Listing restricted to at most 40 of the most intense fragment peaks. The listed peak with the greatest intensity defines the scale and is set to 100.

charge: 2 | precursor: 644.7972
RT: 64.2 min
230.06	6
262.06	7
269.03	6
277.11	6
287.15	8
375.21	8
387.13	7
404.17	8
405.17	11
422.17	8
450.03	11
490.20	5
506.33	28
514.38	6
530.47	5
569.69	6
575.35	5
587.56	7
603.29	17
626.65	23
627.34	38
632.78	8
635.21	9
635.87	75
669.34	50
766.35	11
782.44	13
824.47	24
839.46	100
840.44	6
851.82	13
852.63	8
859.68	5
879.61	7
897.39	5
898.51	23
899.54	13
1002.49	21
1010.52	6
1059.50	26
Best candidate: DNGYGLYMLDK, probability 99%
PTMs: none
Molecular formula: C57H85N13O19S
Calculated mass: 1287.5805 Da
Precursor error: -0.5 ppm
Cleavages seen: 9 of 10
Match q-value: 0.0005
Neutral mass: 1287.580 Da
Order not shown by the fragments: D10-K11
What each peak is:
839.46  y7+
635.87  prec-H2O++
669.34  y5+
506.33  y4+
1059.50  y9+
1002.49  y8+
603.29  b6-NH3+
782.44  y6+
450.03  b4+
766.35  b7-NH3+
422.17  a4+
375.21  y3+
287.15  b3+
262.06  y2+
587.56  y10++
269.03  b3-H2O+
1010.52  b9-NH3+
840.44  y7+ M+1
230.06  b2+
490.20  b5-NH3+
530.47  y9++
897.39  b8-NH3+

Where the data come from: Enzyme: trypsin. Spectra were recorded on LTQ Orbitrap Velos using CID fragmentation. Fragments were measured at unit resolution, so match them within 0.5 m/z.